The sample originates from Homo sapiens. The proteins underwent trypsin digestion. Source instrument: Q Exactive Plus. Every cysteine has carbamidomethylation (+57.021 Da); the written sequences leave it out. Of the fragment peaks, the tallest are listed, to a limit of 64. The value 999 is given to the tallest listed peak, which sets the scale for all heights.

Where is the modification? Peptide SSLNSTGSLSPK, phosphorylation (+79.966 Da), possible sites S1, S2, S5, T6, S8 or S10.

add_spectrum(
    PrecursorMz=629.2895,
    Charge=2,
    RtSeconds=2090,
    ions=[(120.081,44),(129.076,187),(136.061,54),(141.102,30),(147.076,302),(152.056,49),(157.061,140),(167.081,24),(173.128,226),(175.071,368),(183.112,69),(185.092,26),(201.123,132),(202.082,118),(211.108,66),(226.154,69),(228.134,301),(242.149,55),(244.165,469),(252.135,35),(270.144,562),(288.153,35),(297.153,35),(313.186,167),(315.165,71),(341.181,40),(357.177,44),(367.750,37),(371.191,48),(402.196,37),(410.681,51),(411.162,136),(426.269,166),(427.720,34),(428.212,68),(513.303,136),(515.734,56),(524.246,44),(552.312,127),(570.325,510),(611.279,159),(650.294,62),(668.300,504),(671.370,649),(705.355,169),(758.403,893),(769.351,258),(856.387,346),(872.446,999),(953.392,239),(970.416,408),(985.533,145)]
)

The ion evidence from y3 at 411.162 and y4 at 524.246 matches a modified S10 and not a modification on S8. There is a fit between y3 at 411.162, y5 at 611.279 and y6 at 668.300 and S10, and none between y3 at 411.162, y5 at 611.279 and y6 at 668.300 and T6. S10 fits y5 at 611.279, y6 at 668.300 and y7 at 769.351; the alternative, S5, fails to. The site is S10, and the peptide is written SSLNSTGSLS[+79.9663]PK.

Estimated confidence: secure
Annotation:
y9-H3PO4 872.446
y8-H3PO4 758.403
y7-H3PO4 671.370
b3-H2O 270.144
y6-H3PO4 570.325
y6 668.300
y2 244.165
y9 970.416
b2 175.071
y8 856.387
a2 147.076
int(LN) 228.134
y7 769.351
y9-NH3 953.392
int(SL-CO) 173.128
y3-H3PO4 313.186
y4-H3PO4 426.269
y5 611.279
y10-H3PO4 985.533
b2-H2O 157.061
y3 411.162
y5-H3PO4 513.303
int(SL) 201.123
int(NS) 202.082
int(SLN) 315.165
int(SL-H2O) 183.112
y2-H2O 226.154
y6-H2O 650.294
y4 524.246
b4 402.196
b3 288.153
int(SLN-H2O) 297.153